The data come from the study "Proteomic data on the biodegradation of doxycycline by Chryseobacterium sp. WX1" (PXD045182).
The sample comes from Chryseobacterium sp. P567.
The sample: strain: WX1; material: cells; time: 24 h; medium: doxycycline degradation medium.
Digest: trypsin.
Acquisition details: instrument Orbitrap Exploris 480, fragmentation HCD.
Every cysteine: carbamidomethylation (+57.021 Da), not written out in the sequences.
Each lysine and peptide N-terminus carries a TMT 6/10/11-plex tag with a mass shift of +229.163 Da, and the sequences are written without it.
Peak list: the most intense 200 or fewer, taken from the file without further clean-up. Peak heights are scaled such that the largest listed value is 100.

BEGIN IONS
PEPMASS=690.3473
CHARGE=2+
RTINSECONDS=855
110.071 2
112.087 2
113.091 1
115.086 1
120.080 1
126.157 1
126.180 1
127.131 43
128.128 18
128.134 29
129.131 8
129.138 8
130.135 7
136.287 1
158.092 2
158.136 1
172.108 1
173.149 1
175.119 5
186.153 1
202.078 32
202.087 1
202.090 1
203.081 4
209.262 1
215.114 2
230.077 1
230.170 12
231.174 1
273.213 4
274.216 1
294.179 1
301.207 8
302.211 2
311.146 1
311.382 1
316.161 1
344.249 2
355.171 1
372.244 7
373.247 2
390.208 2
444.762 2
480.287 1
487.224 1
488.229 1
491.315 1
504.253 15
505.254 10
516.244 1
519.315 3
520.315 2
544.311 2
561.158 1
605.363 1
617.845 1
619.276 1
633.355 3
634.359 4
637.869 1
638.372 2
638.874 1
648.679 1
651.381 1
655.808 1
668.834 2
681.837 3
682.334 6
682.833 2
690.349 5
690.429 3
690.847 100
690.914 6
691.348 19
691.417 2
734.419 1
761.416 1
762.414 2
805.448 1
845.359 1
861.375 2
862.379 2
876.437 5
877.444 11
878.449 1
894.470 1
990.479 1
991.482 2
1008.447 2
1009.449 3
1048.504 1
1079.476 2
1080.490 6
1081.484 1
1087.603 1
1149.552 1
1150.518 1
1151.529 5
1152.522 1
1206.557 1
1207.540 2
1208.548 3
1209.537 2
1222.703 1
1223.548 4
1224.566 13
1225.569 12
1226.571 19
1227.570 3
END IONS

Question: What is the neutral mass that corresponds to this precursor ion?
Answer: 1378.680 Da, from (m/z − 1.00728) × 2.

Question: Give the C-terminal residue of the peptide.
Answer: R, arginine.

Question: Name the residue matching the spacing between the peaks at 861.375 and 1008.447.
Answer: The residue mass of phenylalanine (F) is 147.068, which matches the gap of 147.072.

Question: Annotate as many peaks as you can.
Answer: 175.119 y1 +R, 390.208 y4 +GTG, 504.253 y5 +N, 619.276 y6 +D, 861.375 y8 +NQ, 1008.447 y9 +F, 1079.476 y10 +A, 301.207 b1 +A, 372.244 b2 +A, 519.315 b3 +F, 633.355 b4 +N, 761.416 b5 +Q, 876.437 b6 +D, 990.479 b7 +N, 158.092 y1-NH3, 215.114 y2-NH3, 316.161 y3-NH3, 487.224 y5-NH3, 273.213 a1, 344.249 a2, 491.315 a3, 605.363 a4, 681.837 p-NH3 2+, 690.349 p 2+, 112.087 R-NH3 immonium, 120.080 F immonium, 230.170 intact tag, 127.131 reporter ion, 128.128 reporter ion, 128.134 reporter ion, 129.131 reporter ion, 129.138 reporter ion, 130.135 reporter ion, 231.174 intact tag isotope, 274.216 a1 isotope, 302.211 b1 isotope, 373.247 b2 isotope, 505.254 y5 isotope, 520.315 b3 isotope

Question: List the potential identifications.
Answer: AAFNQDNGTGR
P(correct): 99%

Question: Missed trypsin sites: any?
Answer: No, none.

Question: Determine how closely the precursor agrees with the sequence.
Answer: The calculated m/z is 690.3469, so the error is +0.6 ppm.

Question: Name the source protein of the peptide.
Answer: Carboxypeptidase Q (AOB46_00225, A0A0N1KT01, Chryseobacterium indologenes), residues 374 to 384 (shared; other genes: 2).